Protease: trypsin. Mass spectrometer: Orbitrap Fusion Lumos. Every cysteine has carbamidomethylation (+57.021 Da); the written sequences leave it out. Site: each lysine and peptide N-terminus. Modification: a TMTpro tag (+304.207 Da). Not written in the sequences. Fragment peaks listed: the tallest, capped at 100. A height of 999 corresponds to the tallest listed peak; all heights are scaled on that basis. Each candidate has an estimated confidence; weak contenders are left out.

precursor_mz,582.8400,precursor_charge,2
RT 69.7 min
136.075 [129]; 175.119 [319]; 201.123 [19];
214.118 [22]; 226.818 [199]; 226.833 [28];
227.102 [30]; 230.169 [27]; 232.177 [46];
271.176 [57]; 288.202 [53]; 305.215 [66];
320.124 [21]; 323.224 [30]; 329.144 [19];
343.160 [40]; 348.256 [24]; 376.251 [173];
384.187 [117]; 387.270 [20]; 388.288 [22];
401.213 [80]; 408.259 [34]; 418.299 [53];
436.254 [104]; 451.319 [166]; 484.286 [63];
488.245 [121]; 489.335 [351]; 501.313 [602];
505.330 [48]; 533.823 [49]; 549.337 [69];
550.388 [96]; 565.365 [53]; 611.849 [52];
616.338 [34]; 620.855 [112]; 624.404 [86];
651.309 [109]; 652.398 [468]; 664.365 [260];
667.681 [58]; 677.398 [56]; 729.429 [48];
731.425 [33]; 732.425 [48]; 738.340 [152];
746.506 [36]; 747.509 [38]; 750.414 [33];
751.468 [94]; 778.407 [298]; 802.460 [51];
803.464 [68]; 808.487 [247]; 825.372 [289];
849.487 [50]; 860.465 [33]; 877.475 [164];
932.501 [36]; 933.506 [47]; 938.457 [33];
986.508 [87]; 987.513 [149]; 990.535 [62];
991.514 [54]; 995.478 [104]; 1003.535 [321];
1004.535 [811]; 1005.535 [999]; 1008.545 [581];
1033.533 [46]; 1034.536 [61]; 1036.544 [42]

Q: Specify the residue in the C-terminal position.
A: Residue: arginine (R).

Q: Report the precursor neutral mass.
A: Using (m/z − 1.00728) × 2, the mass is 1163.665 Da.

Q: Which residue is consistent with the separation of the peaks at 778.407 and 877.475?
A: A residue mass of 99.068, that of valine (V), matches the observed gap of 99.068.

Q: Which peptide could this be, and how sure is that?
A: MLDNVLR
How sure: 0.99
Other possibilities: -

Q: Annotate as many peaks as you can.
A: 175.119 y1, 271.176 y2-NH3, 288.202 y2, 305.215 tag ion, 329.144 internal DNV, 343.160 internal LDN, 387.270 y3, 408.259 a1, 436.254 b1, 484.286 y4-NH3, 501.313 y4, 549.337 b2, 616.338 y5, 664.365 b3, 729.429 y6, 750.414 a4, 778.407 b4, 877.475 b5
Apparently also in the isolation window: ALYVGISSYSPER/3 at m/z 582.65, with 401.213 y3, 488.245 y4, 489.335 b2, 651.309 y5, 652.398 b3, 738.340 y6, 751.468 b4, 808.487 b5, 825.372 y7, 938.457 y8, 995.478 y9